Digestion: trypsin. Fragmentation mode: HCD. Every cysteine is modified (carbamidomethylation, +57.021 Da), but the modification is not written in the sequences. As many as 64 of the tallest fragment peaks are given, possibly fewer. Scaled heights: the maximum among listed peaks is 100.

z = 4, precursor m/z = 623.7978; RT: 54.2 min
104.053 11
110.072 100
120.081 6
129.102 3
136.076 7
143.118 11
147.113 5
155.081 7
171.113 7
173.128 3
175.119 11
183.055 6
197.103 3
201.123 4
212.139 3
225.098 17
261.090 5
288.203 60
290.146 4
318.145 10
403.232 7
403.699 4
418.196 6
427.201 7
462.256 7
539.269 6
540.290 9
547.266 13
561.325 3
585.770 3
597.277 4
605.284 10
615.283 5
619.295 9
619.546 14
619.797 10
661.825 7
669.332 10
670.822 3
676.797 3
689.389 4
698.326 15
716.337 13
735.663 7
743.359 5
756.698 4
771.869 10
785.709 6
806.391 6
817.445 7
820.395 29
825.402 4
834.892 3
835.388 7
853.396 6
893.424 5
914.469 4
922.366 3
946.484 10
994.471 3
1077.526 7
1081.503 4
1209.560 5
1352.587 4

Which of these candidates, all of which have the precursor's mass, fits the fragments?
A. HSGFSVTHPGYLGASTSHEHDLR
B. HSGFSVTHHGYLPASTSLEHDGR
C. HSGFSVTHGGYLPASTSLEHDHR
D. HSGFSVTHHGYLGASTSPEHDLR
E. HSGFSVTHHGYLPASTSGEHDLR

Best fit: A

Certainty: almost certain
Peak annotations:
175.119  y1
288.203  y2
403.232  y3
540.290  y4
669.332  y5
806.391  y6
403.699  y6++
893.424  y7
994.471  y8
1081.503  y9
1209.560  y11
605.284  y11++
661.825  y12++
743.359  y13++
771.869  y14++
820.395  y15++
547.266  y15+++
756.698  y21+++
785.709  y22+++
225.098  b2
615.283  b6
716.337  b7
853.396  b8
427.201  b8++
585.770  b11++
670.822  b13++
735.663  b21+++
597.277  b6-H2O
698.326  b7-H2O
835.388  b8-H2O
418.196  b8-H2O++
834.892  b17-H2O++
197.103  a2
825.402  a8
619.295  precursor-H2O++++
619.546  precursor-NH3++++
143.118  internal-LG-CO
155.081  internal-PG
171.113  internal-LG
173.128  internal-VT-CO
201.123  internal-VT
318.145  internal-PGY
110.072  immonium H
120.081  immonium F
136.076  immonium Y
619.797  precursor-NH3++++ isotope